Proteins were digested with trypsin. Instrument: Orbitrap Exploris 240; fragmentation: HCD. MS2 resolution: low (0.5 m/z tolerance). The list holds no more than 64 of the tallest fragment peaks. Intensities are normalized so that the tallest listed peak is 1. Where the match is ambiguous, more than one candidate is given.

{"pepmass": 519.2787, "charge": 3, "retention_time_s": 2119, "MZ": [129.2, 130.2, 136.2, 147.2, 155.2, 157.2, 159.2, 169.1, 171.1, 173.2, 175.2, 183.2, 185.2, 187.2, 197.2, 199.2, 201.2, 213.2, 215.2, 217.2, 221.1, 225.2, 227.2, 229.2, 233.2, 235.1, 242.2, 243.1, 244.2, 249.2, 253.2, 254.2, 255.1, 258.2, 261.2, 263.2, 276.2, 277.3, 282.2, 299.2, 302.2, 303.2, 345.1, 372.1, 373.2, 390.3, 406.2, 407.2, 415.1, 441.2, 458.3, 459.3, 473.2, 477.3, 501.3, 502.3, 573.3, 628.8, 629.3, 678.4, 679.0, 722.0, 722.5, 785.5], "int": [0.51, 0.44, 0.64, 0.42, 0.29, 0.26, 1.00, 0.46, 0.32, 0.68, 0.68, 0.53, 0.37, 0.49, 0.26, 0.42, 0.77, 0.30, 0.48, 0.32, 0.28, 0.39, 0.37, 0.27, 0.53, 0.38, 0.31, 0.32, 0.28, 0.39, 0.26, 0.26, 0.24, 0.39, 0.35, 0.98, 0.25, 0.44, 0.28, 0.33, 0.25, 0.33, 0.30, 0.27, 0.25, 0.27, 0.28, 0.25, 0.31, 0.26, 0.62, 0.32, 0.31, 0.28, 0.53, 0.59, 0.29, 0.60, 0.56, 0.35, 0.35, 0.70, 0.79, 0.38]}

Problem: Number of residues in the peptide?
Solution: Its length is 13 residues.

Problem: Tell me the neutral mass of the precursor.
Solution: Subtract 1.00728 from the m/z and multiply the result by 3: 1554.814 Da.

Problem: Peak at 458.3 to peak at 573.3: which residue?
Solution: The peaks are 115.0 apart, matching aspartate (D) with residue mass 115.0.

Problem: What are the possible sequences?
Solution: ISVWERPDDLIGR
Estimated confidence: near certain
Next best: none in contention

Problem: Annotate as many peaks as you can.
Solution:
- 157.2: y1-H2O
- 159.2: imm(W)
- 173.2: a2 or y3++
- 175.2: y1
- 201.2: b2
- 282.2: b3-H2O
- 345.1: y3 or y6++
- 458.3: y4
- 573.3: y5
- 628.8: y10++
- 678.4: y11++
- 722.0: y12++
- 785.5: y7

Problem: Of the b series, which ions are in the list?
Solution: b2.

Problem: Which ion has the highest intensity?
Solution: Peak at m/z 159.2, assigned imm(W): the immonium ion of tryptophan.